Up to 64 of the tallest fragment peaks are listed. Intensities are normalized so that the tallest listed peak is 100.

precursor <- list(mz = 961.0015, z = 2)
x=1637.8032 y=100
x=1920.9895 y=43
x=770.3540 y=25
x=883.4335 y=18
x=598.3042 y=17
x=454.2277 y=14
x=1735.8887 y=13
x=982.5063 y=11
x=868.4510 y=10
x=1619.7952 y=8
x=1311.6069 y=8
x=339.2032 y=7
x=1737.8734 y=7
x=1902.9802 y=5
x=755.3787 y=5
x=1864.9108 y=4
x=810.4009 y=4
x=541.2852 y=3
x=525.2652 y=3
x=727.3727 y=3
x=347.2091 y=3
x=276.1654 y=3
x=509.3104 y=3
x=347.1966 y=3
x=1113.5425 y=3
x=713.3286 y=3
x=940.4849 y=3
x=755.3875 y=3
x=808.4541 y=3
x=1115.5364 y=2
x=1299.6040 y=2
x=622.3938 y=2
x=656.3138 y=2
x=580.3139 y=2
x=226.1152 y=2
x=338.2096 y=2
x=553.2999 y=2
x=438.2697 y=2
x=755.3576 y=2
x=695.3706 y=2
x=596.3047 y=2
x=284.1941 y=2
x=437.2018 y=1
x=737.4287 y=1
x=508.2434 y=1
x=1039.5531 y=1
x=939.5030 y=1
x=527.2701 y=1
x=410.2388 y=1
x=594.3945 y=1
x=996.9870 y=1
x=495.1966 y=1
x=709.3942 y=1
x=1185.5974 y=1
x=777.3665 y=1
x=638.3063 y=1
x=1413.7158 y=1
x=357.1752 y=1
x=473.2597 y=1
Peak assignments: 276.1654 y2; 347.2091 y3; 541.2852 y5; 598.3042 y6; 713.3286 y7; 770.3540 y8; 883.4335 y9; 982.5063 y10; 1113.5425 y11; 1299.6040 y13; 1637.8032 y16; 284.1941 b3; 509.3104 b5; 622.3938 b6; 737.4287 b7; 808.4541 b8; 939.5030 b9; 1619.7952 y16-H2O; 810.4009 y16-H2O^2; 594.3945 a6; 1920.9895 prec; 339.2032 internal-PQL; 357.1752 internal-QLD; 438.2697 internal-LVPQ; 454.2277 internal-PQLD; 525.2652 internal-PQLDA
Proposed peptide: ALVPQLDAMVLGDGGHATR 0.99
Modified residues: none
Chemical formula: C82H137N25O26S
Monoisotopic mass: 1919.9887 Da
Error: -0.1 ppm
Matched intensity: 74%
From protein: FtsZ-localized protein C (fzlC, A0A0H3C3S1)
Residues: 227-245
Stretches of unproven order: A1-V3, P4-Q5, G15-H16, T18-R19

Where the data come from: This one is from Caulobacter vibrioides NA1000. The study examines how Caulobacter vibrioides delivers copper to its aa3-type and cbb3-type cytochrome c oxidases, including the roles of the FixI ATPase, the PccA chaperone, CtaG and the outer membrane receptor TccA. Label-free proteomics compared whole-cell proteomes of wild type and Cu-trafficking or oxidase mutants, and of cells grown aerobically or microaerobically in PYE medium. Enzyme: trypsin. Instrument: timsTOF Pro.